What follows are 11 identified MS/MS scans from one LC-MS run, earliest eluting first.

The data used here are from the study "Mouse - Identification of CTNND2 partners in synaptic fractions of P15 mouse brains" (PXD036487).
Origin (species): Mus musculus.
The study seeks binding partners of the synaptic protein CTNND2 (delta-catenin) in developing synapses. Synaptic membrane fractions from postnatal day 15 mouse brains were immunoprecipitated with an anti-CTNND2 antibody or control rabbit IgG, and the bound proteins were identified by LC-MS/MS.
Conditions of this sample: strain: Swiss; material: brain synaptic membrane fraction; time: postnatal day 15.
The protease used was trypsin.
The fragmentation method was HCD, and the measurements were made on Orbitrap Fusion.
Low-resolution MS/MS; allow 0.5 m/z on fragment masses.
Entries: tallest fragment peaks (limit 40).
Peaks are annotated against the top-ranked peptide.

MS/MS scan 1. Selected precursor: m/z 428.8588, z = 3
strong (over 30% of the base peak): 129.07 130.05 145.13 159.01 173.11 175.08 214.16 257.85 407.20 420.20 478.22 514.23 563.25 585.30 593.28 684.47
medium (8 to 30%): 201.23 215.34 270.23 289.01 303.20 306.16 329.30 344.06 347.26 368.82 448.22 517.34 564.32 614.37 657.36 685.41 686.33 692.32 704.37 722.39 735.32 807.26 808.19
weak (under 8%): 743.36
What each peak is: 306.16 = y2, 407.20 = y3, 478.22 = y4, 593.28 = y5, 722.39 = y6, 614.37 = y10 2+, 214.16 = b2, 448.22 = b4, 563.25 = b5, 692.32 = b6, 807.26 = b7, 564.32 = b5 M+1, 808.19 = b7 M+1
Peptide matches:
#1 GRFSDEDATRM (high)
Molecular formula: C51H81N17O20S | Calculated monoisotopic mass: 1283.5564 Da | Precursor mass error: -1.5 ppm | Bonds covered: 8 of 10 | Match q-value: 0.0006 | From protein: non-specific serine/threonine protein kinase (Dclk1, H7BX36) | Order taken from the database: F3-S4, R10-M11

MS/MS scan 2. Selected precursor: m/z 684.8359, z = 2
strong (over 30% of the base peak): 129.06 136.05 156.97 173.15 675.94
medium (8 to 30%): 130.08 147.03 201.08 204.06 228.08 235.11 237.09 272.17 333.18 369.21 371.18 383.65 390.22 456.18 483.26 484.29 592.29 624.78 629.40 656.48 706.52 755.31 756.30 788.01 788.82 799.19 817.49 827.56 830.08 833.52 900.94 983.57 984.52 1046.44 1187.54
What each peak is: 147.03 = y1, 204.06 = y2, 333.18 = y3, 592.29 = y6, 755.31 = y7, 983.57 = y9, 129.06 = y1-H2O, 369.21 = b4-NH3, 483.26 = b5-H2O, 484.29 = b5-NH3, 675.94 = p-H2O 2+, 136.05 = imm. Y, 756.30 = y7 M+1
Peptide matches:
#1 QGSLDIYSTAEGK (high)
Molecular formula: C58H93N15O23 | Calculated monoisotopic mass: 1367.6569 Da | Precursor mass error: +0.3 ppm | Bonds covered: 6 of 12 | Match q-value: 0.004 | From protein: SHC-transforming protein 3 (Shc3, Q61120) | Order taken from the database: Q1-L4, D5-I6, S8-A10

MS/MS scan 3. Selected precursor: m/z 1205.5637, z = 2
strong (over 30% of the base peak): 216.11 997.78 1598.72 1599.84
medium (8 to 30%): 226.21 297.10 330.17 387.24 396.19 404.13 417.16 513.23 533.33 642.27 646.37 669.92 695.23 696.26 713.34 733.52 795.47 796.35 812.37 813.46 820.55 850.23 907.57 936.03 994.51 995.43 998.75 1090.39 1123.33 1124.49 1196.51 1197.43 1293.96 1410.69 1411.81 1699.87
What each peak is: 404.13 = y3, 533.33 = y4, 646.37 = y5, 733.52 = y6, 820.55 = y7, 907.57 = y8, 994.51 = y9, 1410.69 = y13, 1598.72 = y15, 997.78 = y19 2+, 216.11 = b2, 330.17 = b3, 417.16 = b4, 642.27 = b6, 713.34 = b7, 812.37 = b8, 387.24 = y3-NH3, 695.23 = b7-H2O, 696.26 = b7-NH3, 795.47 = b8-NH3, 1196.51 = p-H2O 2+, 796.35 = b8-NH3 M+1, 813.46 = b8 M+1, 995.43 = y9 M+1, 1411.81 = y13 M+1, 1599.84 = y15 M+1
Peptide matches:
#1 SQNSPQAVSTSSLESSSSIEQEK (high)
Molecular formula: C96H160N28O44 | Calculated monoisotopic mass: 2409.1143 Da | Precursor mass error: -0.6 ppm | Bonds covered: 14 of 22 | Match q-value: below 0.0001 | From protein: Myotubularin-related protein 13 (Sbf2, E9PXF8) | Order taken from the database: S1-Q2, P5-Q6, S9-T10, S11-E14, Q21-K23

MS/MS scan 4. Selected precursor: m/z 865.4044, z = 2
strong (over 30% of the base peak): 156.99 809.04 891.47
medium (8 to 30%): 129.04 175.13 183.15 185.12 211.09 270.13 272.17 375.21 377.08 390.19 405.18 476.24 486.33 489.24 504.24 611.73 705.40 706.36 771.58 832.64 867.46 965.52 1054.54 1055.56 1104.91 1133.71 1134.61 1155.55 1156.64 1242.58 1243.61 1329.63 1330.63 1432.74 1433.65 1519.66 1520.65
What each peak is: 175.13 = y1, 390.19 = y3, 489.24 = y4, 705.40 = y6, 891.47 = y8, 1054.54 = y9, 1155.55 = y10, 1242.58 = y11, 1329.63 = y12, 1432.74 = y13, 1519.66 = y14, 809.04 = y15 2+, 211.09 = b2, 156.99 = y1-H2O, 183.15 = a2, 270.13 = a3, 706.36 = y6 M+1, 1156.64 = y10 M+1, 1243.61 = y11 M+1, 1330.63 = y12 M+1, 1433.65 = y13 M+1, 1520.65 = y14 M+1
Peptide matches:
#1 LPSCSSTYSVSEVQSR (high)
Molecular formula: C71H116N20O28S | Calculated monoisotopic mass: 1728.7989 Da | Precursor mass error: -2.7 ppm | Bonds covered: 12 of 15 | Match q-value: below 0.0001 | From protein: Gephyrin (Gphn, Q8BUV3) | Order taken from the database: S9-V10, S11-E12, Q14-S15

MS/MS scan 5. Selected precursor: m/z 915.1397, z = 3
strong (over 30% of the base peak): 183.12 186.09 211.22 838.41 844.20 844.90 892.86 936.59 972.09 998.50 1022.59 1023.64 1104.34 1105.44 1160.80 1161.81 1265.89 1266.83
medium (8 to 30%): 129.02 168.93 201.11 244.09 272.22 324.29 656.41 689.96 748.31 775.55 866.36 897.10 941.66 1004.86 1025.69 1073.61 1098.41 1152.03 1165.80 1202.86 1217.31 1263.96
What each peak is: 892.86 = y16 2+, 936.59 = y17 2+, 972.09 = y18 2+, 1022.59 = y19 2+, 1160.80 = y21 2+, 1217.31 = y22 2+, 1265.89 = y23 2+, 844.20 = y23 3+, 272.22 = y2-NH3, 775.55 = y7-H2O, 941.66 = b9-H2O, 186.09 = a2, 1104.34 = y20 2+ or y10, 1152.03 = y21-NH3 2+ or y21-H2O 2+
Peptide matches:
#1 NVPILYTASQACLQHPDVAAYKANR (fairly high)
Molecular formula: C121H191N35O36S | Calculated monoisotopic mass: 2742.3912 Da | Precursor mass error: +2.2 ppm | Bonds covered: 7 of 24 | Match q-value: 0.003 | From protein: Catenin alpha-1 (Ctnna1, P26231) | Order taken from the database: N1-V2, L5-Y6, Q10-R25

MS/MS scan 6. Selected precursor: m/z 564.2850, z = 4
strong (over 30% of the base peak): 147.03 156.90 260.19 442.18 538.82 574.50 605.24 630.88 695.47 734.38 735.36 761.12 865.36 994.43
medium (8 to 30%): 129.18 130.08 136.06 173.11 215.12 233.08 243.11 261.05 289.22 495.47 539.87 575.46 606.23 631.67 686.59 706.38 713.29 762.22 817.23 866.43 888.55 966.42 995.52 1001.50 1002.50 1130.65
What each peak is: 147.03 = y1, 260.19 = y2, 495.47 = y8 2+, 538.82 = y9 2+, 574.50 = y10 2+, 630.88 = y11 2+, 695.47 = y12 2+, 761.12 = y13 2+, 442.18 = b4, 605.24 = b5, 734.38 = b6, 865.36 = b7, 994.43 = b8, 129.18 = y1-H2O, 130.08 = y1-NH3, 243.11 = y2-NH3, 686.59 = y12-H2O 2+, 706.38 = a6, 966.42 = a8, 136.06 = imm. Y, 735.36 = b6 M+1, 866.43 = b7 M+1, 995.52 = b8 M+1
Peptide matches:
#1 IRGDYEMEIASLRAEMELK (high)
Molecular formula: C96H160N26O32S2 | Calculated monoisotopic mass: 2253.1133 Da | Precursor mass error: -1.1 ppm | Bonds covered: 10 of 18 | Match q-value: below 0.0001 | From protein: Coiled-coil domain-containing protein 136 (Ccdc136, Q3TVA9) | Order taken from the database: I1-D4, L12-E17

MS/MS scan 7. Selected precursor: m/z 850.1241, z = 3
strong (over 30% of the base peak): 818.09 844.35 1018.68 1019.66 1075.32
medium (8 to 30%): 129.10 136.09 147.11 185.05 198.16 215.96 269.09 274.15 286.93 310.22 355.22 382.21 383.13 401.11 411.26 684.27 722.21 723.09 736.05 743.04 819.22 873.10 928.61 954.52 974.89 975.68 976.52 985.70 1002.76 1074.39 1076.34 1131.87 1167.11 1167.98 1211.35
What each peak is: 147.11 = y1, 310.22 = y2, 411.26 = y3, 818.09 = y14 2+, 974.89 = y16 2+, 1018.68 = y17 2+, 1075.32 = y18 2+, 1131.87 = y19 2+, 1167.11 = y20 2+, 215.96 = b2, 129.10 = y1-H2O, 198.16 = b2-H2O, 269.09 = b3-H2O, 382.21 = b4-H2O, 383.13 = b4-NH3, 954.52 = b17-H2O 2+, 873.10 = b16-H2O 2+ or y15-H2O 2+, 844.35 = p-H2O 3+, 136.09 = imm. Y
Peptide matches:
#1 QSALISWQPPRAAIENYVLTYK (fairly high)
Molecular formula: C118H182N30O33 | Calculated monoisotopic mass: 2547.3486 Da | Precursor mass error: +0.7 ppm | Bonds covered: 9 of 21 | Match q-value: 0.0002 | From protein: Tenascin-R (Tnr, Q8BYI9) | Order taken from the database: Q1-S2, W7-Q8, P9-L19

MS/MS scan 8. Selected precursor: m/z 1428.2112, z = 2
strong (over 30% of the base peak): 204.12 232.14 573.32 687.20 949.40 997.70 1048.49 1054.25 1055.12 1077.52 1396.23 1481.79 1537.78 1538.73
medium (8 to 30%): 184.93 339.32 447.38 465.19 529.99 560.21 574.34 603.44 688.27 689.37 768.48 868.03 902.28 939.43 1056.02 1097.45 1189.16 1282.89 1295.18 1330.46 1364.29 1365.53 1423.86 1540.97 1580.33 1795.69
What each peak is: 232.14 = y2, 573.32 = y5, 687.20 = y6, 1048.49 = y9, 1282.89 = y11, 1537.78 = y14, 465.19 = b4, 768.48 = y7-H2O, 447.38 = b4-H2O, 560.21 = b5-H2O, 949.40 = y8 or b9, 574.34 = y5 M+1, 688.27 = y6 M+1, 1538.73 = y14 M+1
Peptide matches:
#1 LTYSIVGSQIQGAPASSFVYVNPEDGR (fairly high)
Molecular formula: C127H195N33O42 | Calculated monoisotopic mass: 2854.4137 Da | Precursor mass error: -2.1 ppm | Bonds covered: 7 of 26 | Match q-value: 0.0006 | From protein: Protocadherin gamma-C5 (Pcdhgc5, Q91XW9) | Order taken from the database: L1-S4, I5-A13, P14-S16, S17-F18, V19-V21, P23-D25, G26-R27

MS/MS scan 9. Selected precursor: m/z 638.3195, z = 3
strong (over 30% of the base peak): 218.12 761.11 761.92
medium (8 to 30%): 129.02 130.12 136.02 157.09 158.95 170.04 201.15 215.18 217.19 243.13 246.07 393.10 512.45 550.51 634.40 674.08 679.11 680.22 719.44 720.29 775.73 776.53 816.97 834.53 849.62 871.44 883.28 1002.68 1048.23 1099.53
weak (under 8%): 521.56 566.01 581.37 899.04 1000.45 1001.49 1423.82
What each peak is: 871.44 = y7, 1000.45 = y8, 1099.53 = y9, 1423.82 = y12, 761.11 = y13 2+, 834.53 = y14 2+, 246.07 = b2, 393.10 = b3, 521.56 = b9 2+, 129.02 = y1-H2O, 680.22 = y5-NH3, 218.12 = a2, 550.51 = y9 2+ or y4
Peptide matches:
#1 NMFPPNLVEACFKQFK (fairly high)
Molecular formula: C89H133N21O22S2 | Calculated monoisotopic mass: 1911.9375 Da | Precursor mass error: -0.5 ppm | Bonds covered: 6 of 15 | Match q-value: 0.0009 | Order taken from the database: N1-M2, P5-L7, A10-K16

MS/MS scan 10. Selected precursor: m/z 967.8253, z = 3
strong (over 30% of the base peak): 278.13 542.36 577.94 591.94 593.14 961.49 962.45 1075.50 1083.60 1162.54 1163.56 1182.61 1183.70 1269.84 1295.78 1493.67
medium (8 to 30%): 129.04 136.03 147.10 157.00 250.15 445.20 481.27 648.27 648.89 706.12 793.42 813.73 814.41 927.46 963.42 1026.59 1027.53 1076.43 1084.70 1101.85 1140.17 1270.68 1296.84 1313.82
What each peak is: 147.10 = y1, 793.42 = y7, 961.49 = y9, 481.27 = y9 2+, 1075.50 = y10, 1162.54 = y11, 1493.67 = y14, 927.46 = b9, 1026.59 = b10, 1083.60 = b11, 542.36 = b11 2+, 1182.61 = b12, 591.94 = b12 2+, 1295.78 = b13, 648.27 = b13 2+, 813.73 = b16 2+, 129.04 = y1-H2O, 962.45 = y9 M+1, 1027.53 = b10 M+1, 1076.43 = y10 M+1, 1084.70 = b11 M+1, 1163.56 = y11 M+1, 1183.70 = b12 M+1, 1296.84 = b13 M+1
Peptide matches:
#1 LGRPSLSSEVGVIICDISNPASLDEMAK (high)
Molecular formula: C123H209N33O43S2 | Calculated monoisotopic mass: 2900.4623 Da | Precursor mass error: -2.8 ppm | Bonds covered: 12 of 27 | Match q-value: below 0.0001 | From protein: Saccharopine dehydrogenase-like oxidoreductase (Sccpdh, Q8R127) | Order taken from the database: L1-E9, C15-D16, P20-A21, S22-A27

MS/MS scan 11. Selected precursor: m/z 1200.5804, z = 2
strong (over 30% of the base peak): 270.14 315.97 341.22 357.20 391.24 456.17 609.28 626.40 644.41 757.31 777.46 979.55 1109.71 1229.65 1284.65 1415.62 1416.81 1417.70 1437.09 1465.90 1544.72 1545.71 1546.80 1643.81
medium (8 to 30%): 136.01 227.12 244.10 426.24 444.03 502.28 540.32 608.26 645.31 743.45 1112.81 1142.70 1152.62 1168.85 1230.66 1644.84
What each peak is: 391.24 = y3, 777.46 = y7, 979.55 = y9, 1142.70 = y10, 1229.65 = y11, 1415.62 = y13, 1544.72 = y14, 1643.81 = y15, 644.41 = b6, 757.31 = b7, 502.28 = y4-H2O, 270.14 = b3-H2O, 626.40 = b6-H2O, 136.01 = imm. Y, 1230.66 = y11 M+1, 1416.81 = y13 M+1, 1545.71 = y14 M+1, 1644.84 = y15 M+1
Peptide matches:
#1 ISSLDQLVEGESYVCGSIEPFK (fairly high)
Molecular formula: C106H166N24O37S | Calculated monoisotopic mass: 2399.1566 Da | Precursor mass error: -4.3 ppm | Bonds covered: 9 of 21 | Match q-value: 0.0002 | From protein: Serine/threonine-protein kinase DCLK1 (Dclk1, Q9JLM8) | Order taken from the database: I1-Q6, G10-E11, V14-C15, G16-E19, P20-K22